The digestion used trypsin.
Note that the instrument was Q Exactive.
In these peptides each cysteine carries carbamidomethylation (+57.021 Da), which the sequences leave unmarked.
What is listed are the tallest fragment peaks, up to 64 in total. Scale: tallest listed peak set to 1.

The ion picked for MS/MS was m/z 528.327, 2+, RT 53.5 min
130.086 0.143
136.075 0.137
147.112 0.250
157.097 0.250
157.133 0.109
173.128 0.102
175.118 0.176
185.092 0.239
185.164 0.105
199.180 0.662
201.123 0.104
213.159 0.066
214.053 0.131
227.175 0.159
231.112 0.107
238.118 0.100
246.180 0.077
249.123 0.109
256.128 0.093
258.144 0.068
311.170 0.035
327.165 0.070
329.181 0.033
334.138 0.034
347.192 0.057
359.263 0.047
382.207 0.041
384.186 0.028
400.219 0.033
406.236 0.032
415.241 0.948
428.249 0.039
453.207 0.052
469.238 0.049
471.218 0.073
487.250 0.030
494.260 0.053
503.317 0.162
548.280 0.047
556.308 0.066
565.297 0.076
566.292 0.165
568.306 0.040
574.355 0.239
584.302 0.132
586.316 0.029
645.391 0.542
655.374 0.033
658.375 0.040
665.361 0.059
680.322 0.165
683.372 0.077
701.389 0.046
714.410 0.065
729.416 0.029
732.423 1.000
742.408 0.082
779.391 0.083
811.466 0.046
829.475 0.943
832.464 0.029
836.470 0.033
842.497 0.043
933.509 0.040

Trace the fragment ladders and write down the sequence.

The neutral mass of the precursor (m/z 528.327, 2+) is 1054.639 Da.

Starting from water plus a proton (19.018), the y series reads from the C-terminus:
y1 147.112: +128.094 = K
y2 246.180: +99.068 = V
y3 359.263: +113.083 = L/I
y5 503.317: +144.054 = a gap that may be G + S (this step gives no order)
y6 574.355: +71.038 = A
y7 645.391: +71.036 = A
y8 732.423: +87.032 = S
y9 829.475: +97.052 = P
From the final y ion to the full peptide (MH+): 226.17 = possibly L/I + L/I

These steps get as far as <226.17>PSAA<144.054>LVK, leaving the gaps open. Mass does not tell L from I, so L stands for either.

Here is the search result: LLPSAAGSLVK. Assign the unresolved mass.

Gap 226.17 -> LL (226.168)
Gap 144.054 -> GS (144.053)
Total: 1054.639 Da calculated, 1054.639 Da from the precursor.

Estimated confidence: 0.99
What each peak is:
y1: 147.112
y2: 246.180
y3: 359.263
y5: 503.317
y6: 574.355
y7: 645.391
y8: 732.423
y9: 829.475
y9(2+): 415.241
b2: 227.175
y1-NH3: 130.086
y8-H2O: 714.410
y9-H2O: 811.466
y9-H2O(2+): 406.236
a2: 199.180
int PS-CO: 157.097
int SL-CO: 173.128
int PS: 185.092
int LV-CO: 185.164
int SL: 201.123
int LV: 213.159
int PSA-H2O: 238.118
int PSA: 256.128
int GSL: 258.144
int PSAA: 327.165
int AGSL: 329.181
int PSAAG: 384.186
int PSAAGS: 471.218